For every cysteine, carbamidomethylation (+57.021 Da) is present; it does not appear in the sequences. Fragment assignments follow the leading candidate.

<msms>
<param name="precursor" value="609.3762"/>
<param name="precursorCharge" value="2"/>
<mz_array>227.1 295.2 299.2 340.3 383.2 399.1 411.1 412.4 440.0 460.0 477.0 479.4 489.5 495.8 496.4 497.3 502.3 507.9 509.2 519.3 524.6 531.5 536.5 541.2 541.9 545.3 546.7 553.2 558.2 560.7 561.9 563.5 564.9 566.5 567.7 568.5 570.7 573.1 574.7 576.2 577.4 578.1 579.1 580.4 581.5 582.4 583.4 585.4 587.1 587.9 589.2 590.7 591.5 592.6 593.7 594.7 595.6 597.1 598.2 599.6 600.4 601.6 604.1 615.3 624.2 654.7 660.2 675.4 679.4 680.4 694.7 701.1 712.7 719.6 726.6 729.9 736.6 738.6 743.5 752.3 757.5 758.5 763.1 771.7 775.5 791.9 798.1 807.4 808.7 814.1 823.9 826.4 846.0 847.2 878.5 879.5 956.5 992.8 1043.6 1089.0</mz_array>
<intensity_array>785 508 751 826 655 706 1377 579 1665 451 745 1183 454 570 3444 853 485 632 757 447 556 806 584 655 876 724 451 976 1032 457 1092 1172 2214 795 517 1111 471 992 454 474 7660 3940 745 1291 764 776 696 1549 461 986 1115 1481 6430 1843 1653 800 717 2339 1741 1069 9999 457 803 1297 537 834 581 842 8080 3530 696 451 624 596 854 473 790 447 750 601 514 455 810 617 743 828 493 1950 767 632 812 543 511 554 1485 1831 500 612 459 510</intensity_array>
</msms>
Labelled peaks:
582.4: y4
679.4: y5
807.4: y6
878.5: y7
496.4: y8^2+
553.2: y9^2+
227.1: b2
340.3: b3
411.1: b4
1043.6: b9
879.5: b8-NH3
383.2: a4
440.0: y7^2+ or b8-H2O^2+
600.4: precursor-H2O^2+
680.4: y5 iso1
First choice: ILIAKPIM(ox)FR (favoured); alternatively ILIAKP(ox)IMFR (outside chance)
These differ only in where the modification sits.
Neutral mass: 1216.738 Da

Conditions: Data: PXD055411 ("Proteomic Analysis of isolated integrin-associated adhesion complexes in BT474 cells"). Biological source: Homo sapiens. The sample: strain: BT474; material: isolated integrin-associated adhesion complexes. Spectrometer: LTQ FT. MS2 resolution: low (0.5 m/z tolerance).